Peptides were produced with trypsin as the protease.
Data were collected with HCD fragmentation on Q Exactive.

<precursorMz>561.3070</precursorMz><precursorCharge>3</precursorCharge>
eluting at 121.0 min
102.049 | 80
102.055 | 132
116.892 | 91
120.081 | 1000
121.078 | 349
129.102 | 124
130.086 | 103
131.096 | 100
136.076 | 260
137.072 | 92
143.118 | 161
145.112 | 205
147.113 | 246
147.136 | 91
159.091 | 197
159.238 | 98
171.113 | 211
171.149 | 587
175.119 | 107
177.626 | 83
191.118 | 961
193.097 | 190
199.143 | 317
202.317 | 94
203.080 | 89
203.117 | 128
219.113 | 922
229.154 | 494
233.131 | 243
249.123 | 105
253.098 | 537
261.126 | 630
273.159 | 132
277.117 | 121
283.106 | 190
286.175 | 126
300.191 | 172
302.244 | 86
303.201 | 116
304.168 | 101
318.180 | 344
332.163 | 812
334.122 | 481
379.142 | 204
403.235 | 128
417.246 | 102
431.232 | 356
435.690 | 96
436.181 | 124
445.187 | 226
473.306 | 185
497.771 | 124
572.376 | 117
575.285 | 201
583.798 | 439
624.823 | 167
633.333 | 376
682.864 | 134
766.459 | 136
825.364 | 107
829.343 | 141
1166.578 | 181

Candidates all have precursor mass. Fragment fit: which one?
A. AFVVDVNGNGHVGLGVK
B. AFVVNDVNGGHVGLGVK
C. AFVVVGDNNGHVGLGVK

(C)
Series b and y, matched ions: 10 for A, 10 for B and 13 for C.

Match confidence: 0.99
What each peak is: 120.08: imm. F | 129.10: y1-H2O | 130.09: y1-NH3 | 143.12: int(GL-CO) | 147.11: y1 | 171.11: int(GL) | 171.15: int(VV-CO) | 191.12: a2 | 199.14: int(VV) | 219.11: b2 | 229.15: y2-NH3 | 286.18: y3-NH3 | 303.20: y3 | 318.18: b3 | 417.25: b4 | 473.31: y5 | 497.77: y10++ | 572.38: y6 | 575.29: y12-NH3++ | 583.80: y12++ | 624.82: y13-NH3++ | 633.33: y13++ | 682.86: y14++ | 766.46: y8 | 1166.58: y12